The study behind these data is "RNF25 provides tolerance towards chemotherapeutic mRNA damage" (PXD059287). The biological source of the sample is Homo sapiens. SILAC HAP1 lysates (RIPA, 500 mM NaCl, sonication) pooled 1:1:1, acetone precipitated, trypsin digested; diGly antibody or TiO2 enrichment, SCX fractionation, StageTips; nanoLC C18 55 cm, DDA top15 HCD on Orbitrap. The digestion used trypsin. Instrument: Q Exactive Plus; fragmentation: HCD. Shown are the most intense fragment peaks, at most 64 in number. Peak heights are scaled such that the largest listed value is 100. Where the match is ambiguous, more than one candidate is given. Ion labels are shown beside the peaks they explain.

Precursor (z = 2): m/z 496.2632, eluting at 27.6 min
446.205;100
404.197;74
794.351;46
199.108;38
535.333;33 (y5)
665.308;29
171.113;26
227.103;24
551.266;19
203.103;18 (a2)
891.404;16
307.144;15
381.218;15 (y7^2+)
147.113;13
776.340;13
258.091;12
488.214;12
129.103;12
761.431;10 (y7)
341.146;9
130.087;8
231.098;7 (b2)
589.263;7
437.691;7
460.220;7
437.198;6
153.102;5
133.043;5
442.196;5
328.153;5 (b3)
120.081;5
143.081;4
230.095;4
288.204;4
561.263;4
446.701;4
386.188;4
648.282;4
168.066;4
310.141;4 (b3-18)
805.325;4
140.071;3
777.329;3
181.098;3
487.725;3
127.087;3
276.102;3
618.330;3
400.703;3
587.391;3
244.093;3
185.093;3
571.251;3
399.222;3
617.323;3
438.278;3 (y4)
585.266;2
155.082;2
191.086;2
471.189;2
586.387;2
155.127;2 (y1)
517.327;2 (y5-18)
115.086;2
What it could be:
1) TEPEPPSVK(+8.01)	0.50
Observed mass: 990.512 Da